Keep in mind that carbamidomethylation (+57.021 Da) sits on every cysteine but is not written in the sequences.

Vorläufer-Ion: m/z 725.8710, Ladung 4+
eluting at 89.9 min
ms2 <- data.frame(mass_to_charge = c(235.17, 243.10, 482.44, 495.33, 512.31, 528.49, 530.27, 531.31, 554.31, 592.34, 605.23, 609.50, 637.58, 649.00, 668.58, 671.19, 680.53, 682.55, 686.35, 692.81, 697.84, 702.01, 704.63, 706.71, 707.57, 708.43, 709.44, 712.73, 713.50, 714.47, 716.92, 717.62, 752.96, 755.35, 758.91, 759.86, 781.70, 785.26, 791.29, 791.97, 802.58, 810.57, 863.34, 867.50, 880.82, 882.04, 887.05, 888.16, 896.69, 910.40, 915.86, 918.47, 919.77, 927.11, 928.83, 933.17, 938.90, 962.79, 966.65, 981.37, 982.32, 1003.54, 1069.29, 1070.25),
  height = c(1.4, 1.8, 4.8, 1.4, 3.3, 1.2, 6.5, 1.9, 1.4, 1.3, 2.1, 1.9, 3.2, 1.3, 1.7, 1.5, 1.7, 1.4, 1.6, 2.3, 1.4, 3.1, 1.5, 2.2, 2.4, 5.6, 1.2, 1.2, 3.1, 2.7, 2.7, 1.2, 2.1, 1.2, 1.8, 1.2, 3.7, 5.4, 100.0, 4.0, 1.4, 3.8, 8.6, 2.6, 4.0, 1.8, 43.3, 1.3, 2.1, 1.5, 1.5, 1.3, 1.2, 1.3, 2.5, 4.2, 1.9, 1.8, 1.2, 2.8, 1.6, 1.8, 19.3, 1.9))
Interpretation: NQATDPHPTGSSLK(+8.01)PFLAYGPAIENMK(+8.01) 80%
Marked peaks: y(22)^3 = 791.29; y(25)^3 = 887.05; y(20)^2 = 1069.29; y(24)^3 = 863.34; b(5) = 530.27; y(7) = 810.57; y(8) = 867.50; b(5) isotope = 531.31

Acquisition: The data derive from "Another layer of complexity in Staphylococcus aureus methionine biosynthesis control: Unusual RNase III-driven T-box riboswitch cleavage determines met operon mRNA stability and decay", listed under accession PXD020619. Derived from Staphylococcus aureus subsp. aureus str. Newman. The proteins had been digested by trypsin. These are CID spectra. Fragment masses are of low resolution, good to about 0.5 m/z.